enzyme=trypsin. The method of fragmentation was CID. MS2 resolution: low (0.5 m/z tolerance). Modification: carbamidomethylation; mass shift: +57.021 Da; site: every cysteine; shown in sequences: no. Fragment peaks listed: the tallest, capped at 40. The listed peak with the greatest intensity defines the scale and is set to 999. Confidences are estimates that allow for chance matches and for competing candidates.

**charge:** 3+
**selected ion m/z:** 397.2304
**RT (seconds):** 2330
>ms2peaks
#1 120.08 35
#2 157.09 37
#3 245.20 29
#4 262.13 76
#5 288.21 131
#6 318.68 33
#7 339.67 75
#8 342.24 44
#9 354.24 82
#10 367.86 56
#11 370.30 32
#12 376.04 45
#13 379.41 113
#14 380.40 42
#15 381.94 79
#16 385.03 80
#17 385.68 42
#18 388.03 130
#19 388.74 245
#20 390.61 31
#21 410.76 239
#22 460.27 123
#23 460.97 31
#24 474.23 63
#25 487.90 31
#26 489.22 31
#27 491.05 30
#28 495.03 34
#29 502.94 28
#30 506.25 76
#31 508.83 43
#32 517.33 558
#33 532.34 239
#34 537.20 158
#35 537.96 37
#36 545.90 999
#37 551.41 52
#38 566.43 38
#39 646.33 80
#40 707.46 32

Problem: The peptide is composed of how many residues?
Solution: Residue count: 12.

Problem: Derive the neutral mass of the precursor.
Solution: 1188.669 Da, from (m/z − 1.00728) × 3.

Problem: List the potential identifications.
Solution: VGNVLASHGLSK(+8)
ID confidence: 0.99
Next best: none close

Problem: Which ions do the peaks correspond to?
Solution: 157.09 = b2, 318.68 = y6++, 354.24 = y7++, 370.30 = b4, 410.76 = y8++, 460.27 = y9++, 517.33 = y10++, 532.34 = y5-NH3, 545.90 = y11++, 707.46 = y7

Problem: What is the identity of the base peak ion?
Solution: Identity of m/z 545.90: y11++ - the last 11 residues (GNVLASHGLSK), charge 2+.

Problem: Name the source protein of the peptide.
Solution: Putative long chain fatty acid-CoA ligase VraA (NWMN_2506, A0A0H3KAL4), residues 61 to 72.

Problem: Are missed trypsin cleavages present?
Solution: There are none.